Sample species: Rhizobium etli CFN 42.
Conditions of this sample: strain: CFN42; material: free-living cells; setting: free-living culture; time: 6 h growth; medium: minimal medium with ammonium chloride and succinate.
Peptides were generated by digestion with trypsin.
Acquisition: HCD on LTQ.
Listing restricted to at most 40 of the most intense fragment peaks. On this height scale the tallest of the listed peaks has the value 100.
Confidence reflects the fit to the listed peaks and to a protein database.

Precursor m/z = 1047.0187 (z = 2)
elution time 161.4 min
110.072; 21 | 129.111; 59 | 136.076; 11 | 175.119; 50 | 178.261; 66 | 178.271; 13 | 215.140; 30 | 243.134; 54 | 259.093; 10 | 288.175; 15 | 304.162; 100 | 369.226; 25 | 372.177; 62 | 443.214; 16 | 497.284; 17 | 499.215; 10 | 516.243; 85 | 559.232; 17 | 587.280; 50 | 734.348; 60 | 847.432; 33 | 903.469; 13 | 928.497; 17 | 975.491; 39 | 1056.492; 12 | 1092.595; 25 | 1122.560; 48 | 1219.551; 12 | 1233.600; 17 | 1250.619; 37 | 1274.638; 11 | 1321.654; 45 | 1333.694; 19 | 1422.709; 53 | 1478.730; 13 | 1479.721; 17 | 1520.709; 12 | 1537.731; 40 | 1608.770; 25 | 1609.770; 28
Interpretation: IEELADTAQFQIFAPDER
Confidence: 99%
Next best: none close
Calculated monoisotopic mass: 2092.0113 Da
Precursor mass error: +5.5 ppm
Backbone bonds with an ion: 15 of 17
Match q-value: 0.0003
From protein: Probable transcriptional regulator protein, Fnr/CRP family (RHE_PD00288, Q8KLH0)
Order not shown by the fragments: I1-E2, P15-D16
What each peak is:
| m/z | ion |
|---|---|
| 175.119 | y(1) +R |
| 304.162 | y(2) +E |
| 516.243 | y(4) +PD |
| 587.280 | y(5) +A |
| 734.348 | y(6) +F |
| 847.432 | y(7) +I |
| 975.491 | y(8) +Q |
| 1122.560 | y(9) +F |
| 1250.619 | y(10) +Q |
| 1321.654 | y(11) +A |
| 1422.709 | y(12) +T |
| 1537.731 | y(13) +D |
| 1608.770 | y(14) +A |
| 243.134 | b(2) +IE |
| 372.177 | b(3) +E |
| 499.215 | y(4)-NH3 |
| 1233.600 | y(10)-NH3 |
| 1520.709 | y(13)-NH3 |
| 215.140 | a(2) |
| 259.093 | int EE |
| 443.214 | int EELA |
| 1609.770 | y(14) iso1 |